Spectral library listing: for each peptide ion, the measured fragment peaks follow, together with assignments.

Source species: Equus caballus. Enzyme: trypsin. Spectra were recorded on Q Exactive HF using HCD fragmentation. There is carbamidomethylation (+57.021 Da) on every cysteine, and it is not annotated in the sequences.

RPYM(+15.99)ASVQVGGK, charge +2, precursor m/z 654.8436
moz=101.072 | I=0.08 | label=Imm-Q
moz=101.108 | I=0.03 | label=Imm-K
moz=110.072 | I=0.08
moz=120.082 | I=0.13
moz=129.103 | I=0.34 | label=y1-H2O
moz=130.087 | I=0.10 | label=y1-NH3
moz=136.076 | I=0.05 | label=Imm-Y
moz=147.113 | I=0.24 | label=y1
moz=157.109 | I=0.06
moz=175.121 | I=0.08
moz=186.124 | I=0.07 | label=y2-H2O
moz=189.088 | I=0.08
moz=204.135 | I=0.26 | label=y2
moz=217.081 | I=0.06
moz=228.114 | I=0.04
moz=248.654 | I=0.03
moz=256.109 | I=0.04
moz=261.157 | I=0.44 | label=y3
moz=291.168 | I=0.02
moz=294.184 | I=0.02 | label=y6++
moz=352.664 | I=0.03 | label=b6-H2O++
moz=356.692 | I=0.11
moz=360.226 | I=0.23 | label=y4
moz=361.670 | I=0.03 | label=b6++
moz=377.149 | I=0.08
moz=383.216 | I=0.09
moz=385.188 | I=0.09
moz=389.231 | I=0.10 | label=a3
moz=402.212 | I=0.08
moz=445.217 | I=0.04
moz=471.260 | I=0.04 | label=y5-NH3
moz=475.233 | I=0.04 | label=b8++
moz=488.284 | I=0.04 | label=y5
moz=496.299 | I=0.10
moz=593.317 | I=0.03
moz=609.325 | I=0.03
moz=613.837 | I=0.03
moz=614.339 | I=0.09
moz=614.832 | I=0.04
moz=622.843 | I=1.00 | label=prec-CH4SO++
moz=625.316 | I=0.03
moz=645.839 | I=0.07 | label=prec-H2O++
moz=646.333 | I=0.09 | label=prec-NH3++
moz=704.321 | I=0.03 | label=b6-H2O
moz=712.375 | I=0.33
moz=722.331 | I=0.06 | label=b6
moz=729.407 | I=0.02
moz=757.402 | I=0.04 | label=b7-CH4SO
moz=793.415 | I=0.06
moz=804.383 | I=0.02 | label=b7-NH3
moz=821.399 | I=0.14 | label=b7
moz=885.457 | I=0.12 | label=b8-CH4SO
moz=921.457 | I=0.03
moz=949.462 | I=0.18 | label=b8
moz=956.537 | I=0.07
moz=984.523 | I=0.08
moz=1020.531 | I=0.10 | label=a9
moz=1041.556 | I=0.07 | label=b10-CH4SO
moz=1048.524 | I=0.11 | label=b9
moz=1088.558 | I=0.02
moz=1098.571 | I=0.06 | label=b11-CH4SO
moz=1105.553 | I=0.08 | label=b10
moz=1116.576 | I=0.02
moz=1162.571 | I=0.05 | label=b11
Confidence in the match: 99%

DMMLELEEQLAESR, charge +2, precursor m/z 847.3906
moz=120.082 | I=1.00
moz=129.103 | I=0.32
moz=130.087 | I=0.14
moz=136.076 | I=0.69
moz=143.119 | I=0.15
moz=147.114 | I=0.24
moz=155.082 | I=0.11
moz=159.092 | I=0.28
moz=171.077 | I=0.18
moz=171.114 | I=0.19
moz=173.093 | I=0.15 | label=AE-CO internal
moz=173.129 | I=0.21
moz=175.120 | I=0.49 | label=y1
moz=181.062 | I=0.11
moz=183.114 | I=0.11
moz=185.093 | I=0.14
moz=187.108 | I=0.11
moz=187.145 | I=0.11
moz=197.129 | I=0.12
moz=199.072 | I=0.12
moz=199.181 | I=0.16
moz=200.104 | I=0.13
moz=201.088 | I=0.13 | label=AE internal
moz=201.124 | I=0.22
moz=215.140 | I=0.18 | label=LE-CO internal
moz=216.099 | I=0.62
moz=217.138 | I=0.17
moz=219.081 | I=0.34 | label=a2
moz=228.136 | I=0.17
moz=243.135 | I=0.25 | label=LE internal
moz=244.094 | I=0.11
moz=244.167 | I=0.24
moz=247.076 | I=0.93 | label=b2
moz=262.152 | I=0.28 | label=y2
moz=272.169 | I=0.13
moz=274.123 | I=0.13
moz=300.157 | I=0.12
moz=315.169 | I=0.24
moz=333.095 | I=0.12
moz=357.178 | I=0.11
moz=374.176 | I=0.17 | label=MLE internal
moz=378.117 | I=0.53 | label=b3
moz=391.197 | I=0.23 | label=y3
moz=462.234 | I=0.32 | label=y4
moz=491.202 | I=0.13 | label=b4
moz=575.318 | I=0.26 | label=y5
moz=620.241 | I=0.16 | label=b5
moz=703.378 | I=0.27 | label=y6
moz=732.315 | I=0.27
moz=771.938 | I=0.16
moz=772.425 | I=0.11
moz=831.391 | I=0.19
moz=832.420 | I=0.52 | label=y7
moz=943.455 | I=0.12 | label=y8-H2O
moz=961.460 | I=0.73 | label=y8
moz=962.451 | I=0.17
moz=993.507 | I=0.11
moz=1029.576 | I=0.12
moz=1074.546 | I=0.90 | label=y9
moz=1185.589 | I=0.12 | label=y10-H2O
moz=1203.591 | I=1.00 | label=y10
moz=1316.672 | I=0.41 | label=y11
moz=1317.694 | I=0.22
moz=1447.702 | I=0.13 | label=y12
Confidence in the match: 90%

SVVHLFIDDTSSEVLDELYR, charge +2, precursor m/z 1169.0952
moz=168.066 | I=0.20
moz=171.114 | I=0.15
moz=175.121 | I=0.23 | label=y1
moz=186.076 | I=0.14
moz=186.125 | I=0.11
moz=187.109 | I=0.11 | label=b2
moz=201.125 | I=0.12
moz=204.088 | I=0.45
moz=223.157 | I=0.10 | label=HL-CO internal
moz=237.135 | I=0.09 | label=VH internal
moz=244.167 | I=0.11
moz=251.151 | I=0.18 | label=HL internal
moz=254.152 | I=0.10
moz=274.092 | I=0.13
moz=300.156 | I=0.13
moz=342.112 | I=0.30
moz=366.143 | I=0.10
moz=395.243 | I=0.17 | label=a4
moz=423.237 | I=0.69 | label=b4
moz=508.330 | I=0.15 | label=a5
moz=536.323 | I=0.56 | label=b5
moz=579.793 | I=0.09
moz=580.307 | I=0.30 | label=y4
moz=660.389 | I=0.11
moz=683.391 | I=0.30 | label=b6
moz=695.345 | I=0.09 | label=y5
moz=796.478 | I=0.15 | label=b7
moz=907.495 | I=0.08 | label=y7
moz=911.507 | I=0.11 | label=b8
moz=934.513 | I=0.10
moz=983.552 | I=0.09
moz=987.443 | I=0.09
moz=1026.511 | I=0.43 | label=y17++
moz=1027.000 | I=0.23
moz=1028.597 | I=0.11
moz=1033.576 | I=0.09
moz=1034.581 | I=0.12
moz=1141.567 | I=0.09
moz=1158.572 | I=0.30
moz=1159.573 | I=0.32
moz=1210.608 | I=0.13 | label=y10
moz=1219.684 | I=0.09
moz=1220.689 | I=0.12
moz=1305.632 | I=0.10
moz=1311.649 | I=0.26 | label=y11
moz=1318.764 | I=0.13
moz=1319.764 | I=0.20
moz=1334.715 | I=0.16
moz=1426.671 | I=0.28 | label=y12
moz=1427.696 | I=0.10
moz=1450.809 | I=0.15
moz=1464.746 | I=0.15
moz=1521.825 | I=0.14
moz=1541.707 | I=0.57 | label=y13
moz=1650.894 | I=0.14
moz=1651.865 | I=0.08
moz=1654.788 | I=0.54 | label=y14
moz=1721.910 | I=0.10
moz=1775.896 | I=0.10
moz=1801.866 | I=1.00 | label=y15
moz=1802.839 | I=0.47
moz=1836.952 | I=0.09
moz=1914.952 | I=0.50 | label=y16
moz=1915.928 | I=0.28
Confidence in the match: 99%

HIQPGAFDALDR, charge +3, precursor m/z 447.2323
moz=101.072 | I=0.10 | label=Imm-Q
moz=102.056 | I=0.15
moz=110.072 | I=0.15 | label=Imm-H
moz=120.082 | I=1.00 | label=Imm-F
moz=129.103 | I=0.14
moz=130.087 | I=0.06
moz=136.076 | I=0.52
moz=143.119 | I=0.49
moz=147.114 | I=0.13
moz=157.135 | I=0.06
moz=158.093 | I=0.05 | label=y1-NH3
moz=159.093 | I=0.07
moz=167.056 | I=0.07
moz=171.114 | I=0.50
moz=173.129 | I=0.09
moz=175.120 | I=0.37 | label=y1
moz=187.145 | I=1.00
moz=191.083 | I=0.07
moz=191.119 | I=0.05
moz=193.097 | I=0.04
moz=199.182 | I=0.10
moz=201.124 | I=0.10
moz=215.140 | I=0.28
moz=223.157 | I=0.05 | label=a2
moz=226.121 | I=0.04 | label=PGA internal
moz=227.177 | I=0.05
moz=231.116 | I=0.04
moz=233.094 | I=0.04
moz=235.108 | I=0.06
moz=238.636 | I=0.05 | label=b4++
moz=250.120 | I=0.19
moz=251.151 | I=0.09 | label=b2
moz=263.105 | I=0.10
moz=267.146 | I=0.07 | label=b5++
moz=273.121 | I=0.08 | label=y2-NH3
moz=274.189 | I=0.06
moz=277.120 | I=0.04
moz=278.113 | I=0.06
moz=290.147 | I=0.08 | label=y2
moz=300.158 | I=0.13 | label=DAL internal
moz=332.194 | I=0.05
moz=334.142 | I=0.05 | label=AFD internal
moz=359.030 | I=0.12
moz=361.028 | I=0.53
moz=361.200 | I=0.25 | label=b3-H2O
moz=379.211 | I=0.31 | label=b3
moz=403.233 | I=0.13 | label=y3
moz=419.227 | I=0.14
moz=474.270 | I=0.39 | label=y4
moz=517.292 | I=0.20
moz=533.286 | I=0.15 | label=b5
moz=566.297 | I=0.21
moz=589.296 | I=0.34 | label=y5
moz=604.323 | I=0.19 | label=b6
moz=616.360 | I=0.19
moz=666.360 | I=0.07
moz=679.381 | I=0.43
moz=712.279 | I=0.05
moz=729.272 | I=0.05
moz=736.365 | I=0.12 | label=y6
moz=789.405 | I=0.05
moz=803.292 | I=0.07
moz=807.408 | I=0.05 | label=y7
moz=821.302 | I=0.11
Confidence in the match: 99%

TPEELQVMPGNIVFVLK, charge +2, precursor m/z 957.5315
moz=136.076 | I=0.28
moz=138.056 | I=0.12
moz=147.114 | I=0.15 | label=y1
moz=159.092 | I=0.09
moz=171.114 | I=0.19 | label=a2
moz=175.120 | I=0.20
moz=199.109 | I=0.24 | label=b2
moz=201.125 | I=0.10
moz=216.099 | I=0.11
moz=227.104 | I=0.19 | label=PE internal
moz=228.135 | I=0.08 | label=QV internal
moz=242.151 | I=0.10 | label=LQ internal
moz=260.198 | I=0.18 | label=y2
moz=262.152 | I=0.09
moz=269.126 | I=0.12 | label=PGN internal
moz=310.142 | I=0.11 | label=b3-H2O
moz=328.153 | I=0.20 | label=b3
moz=348.120 | I=0.08
moz=356.148 | I=0.26 | label=PEE internal
moz=359.267 | I=0.08 | label=y3
moz=366.132 | I=0.12
moz=382.212 | I=0.15 | label=PGNI internal
moz=439.184 | I=0.09 | label=b4-H2O
moz=457.195 | I=0.45 | label=b4
moz=469.234 | I=0.19 | label=PEEL internal
moz=479.214 | I=0.11
moz=481.281 | I=0.14 | label=PGNIV internal
moz=506.337 | I=0.23 | label=y4
moz=542.285 | I=0.15 | label=a5
moz=552.269 | I=0.09 | label=b5-H2O
moz=570.279 | I=0.26 | label=b5
moz=587.307 | I=0.13
moz=597.294 | I=0.18 | label=PEELQ internal
moz=605.408 | I=0.11 | label=y5
moz=628.349 | I=0.14 | label=PGNIVF internal
moz=655.330 | I=0.21
moz=674.401 | I=0.08
moz=680.331 | I=0.15 | label=b6-H2O
moz=696.360 | I=0.12 | label=PEELQV internal
moz=698.337 | I=0.31 | label=b6
moz=727.420 | I=0.17
moz=779.398 | I=0.10 | label=b7-H2O
moz=797.410 | I=0.27 | label=b7
moz=840.508 | I=0.08
moz=867.388 | I=0.23
moz=928.450 | I=0.19 | label=b8
moz=986.609 | I=1.00 | label=y9
moz=1081.527 | I=0.14
moz=1117.650 | I=0.74 | label=y10
moz=1158.573 | I=0.10
moz=1173.955 | I=0.11
moz=1174.290 | I=0.12
moz=1174.617 | I=0.10
moz=1196.576 | I=0.10 | label=b11
moz=1210.568 | I=0.14
moz=1211.638 | I=0.11
moz=1211.984 | I=0.08
moz=1216.721 | I=0.42 | label=y11
moz=1235.652 | I=0.10
moz=1323.646 | I=0.20
moz=1327.763 | I=0.16 | label=y12-NH3
moz=1344.785 | I=0.26 | label=y12
moz=1436.730 | I=0.08
moz=1457.867 | I=0.14 | label=y13
Confidence in the match: 99%